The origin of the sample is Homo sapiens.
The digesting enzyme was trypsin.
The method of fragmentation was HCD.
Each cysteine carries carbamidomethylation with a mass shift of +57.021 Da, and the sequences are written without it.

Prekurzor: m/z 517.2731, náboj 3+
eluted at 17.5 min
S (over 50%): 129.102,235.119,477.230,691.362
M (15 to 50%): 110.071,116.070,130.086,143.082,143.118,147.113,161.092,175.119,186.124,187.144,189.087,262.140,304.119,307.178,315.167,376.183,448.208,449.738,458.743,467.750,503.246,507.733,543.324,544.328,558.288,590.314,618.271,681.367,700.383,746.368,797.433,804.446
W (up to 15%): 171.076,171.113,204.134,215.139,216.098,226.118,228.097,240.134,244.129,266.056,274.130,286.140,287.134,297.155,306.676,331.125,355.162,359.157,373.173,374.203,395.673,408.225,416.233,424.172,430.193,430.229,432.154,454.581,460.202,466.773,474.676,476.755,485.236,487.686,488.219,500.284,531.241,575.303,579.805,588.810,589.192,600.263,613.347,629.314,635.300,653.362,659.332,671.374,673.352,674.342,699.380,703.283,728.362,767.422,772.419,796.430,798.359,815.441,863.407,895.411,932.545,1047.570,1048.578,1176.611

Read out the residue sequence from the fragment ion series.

The precursor ion at m/z 517.2731 carries charge 3+, so its neutral mass is 1548.797 Da.

Beginning at water plus a proton (19.018), read the y ions from the C-terminus:
y1 147.113: +128.095 = K
y2 262.140: +115.027 = D
y3 376.183: +114.043 = N
y4 477.230: +101.047 = T
y5 590.314: +113.084 = L/I
y6 691.362: +101.048 = T
y7 804.446: +113.084 = L/I
y8 932.545: +128.099 = K
y9 1047.570: +115.025 = tentatively D
y10 1176.611: +129.041 = E
From the final y ion to the full peptide (MH+): 373.19 = residues left unassigned

b ladder as read from the N-terminus, with a proton (1.007) as the base:
b2 189.087: +188.080 = perhaps G + M, or S + T (order unknown)
b4 374.203: +185.116 = perhaps G + K (order unknown)
b5 503.246: +129.043 = E
b6 618.271: +115.025 = tentatively D
b7 746.368: +128.097 = K

Combined: <188.080><185.116>E<115.025>KLTLTNDK. These steps give only the mass of each gap. L = Leu or Ile.

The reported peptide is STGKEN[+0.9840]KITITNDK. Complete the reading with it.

188.080 Da is ST, whose residues add up to 188.080.
185.116 Da is GK, whose residues add up to 185.116.
115.025 Da is N[+0.9840], whose residues add up to 115.027.
The peptide's calculated mass is 1548.800 Da.

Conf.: very strong
Assigned peaks: y1 147.11; y2 262.14; y3 376.18; y4 477.23; y5 590.31; y6 691.36; y7 804.45; y8 932.55; y8++ 466.77; y9 1047.57; y10 1176.61; y10++ 588.81; y12++ 681.37; y12+++ 454.58; b2 189.09; b4 374.20; b5 503.25; b6 618.27; b7 746.37; b8++ 430.23; y1-H2O 129.10; y1-NH3 130.09; y2-H2O 244.13; y3-NH3 359.16; y4-NH3 460.20; y6-H2O 673.35; y6-NH3 674.34; y10-H2O++ 579.81; b2-H2O 171.08; b3-H2O 228.10; b5-H2O 485.24; b6-H2O 600.26; b7-H2O 728.36; a2 161.09; int(GKE-H2O) 297.16; int(GKE) 315.17; int(TND) 331.13; int(KEN[+0.9840]-H2O) 355.16; int(KEN[+0.9840]) 373.17; int(GKEN[+0.9840]) 430.19; y9 isotope 1048.58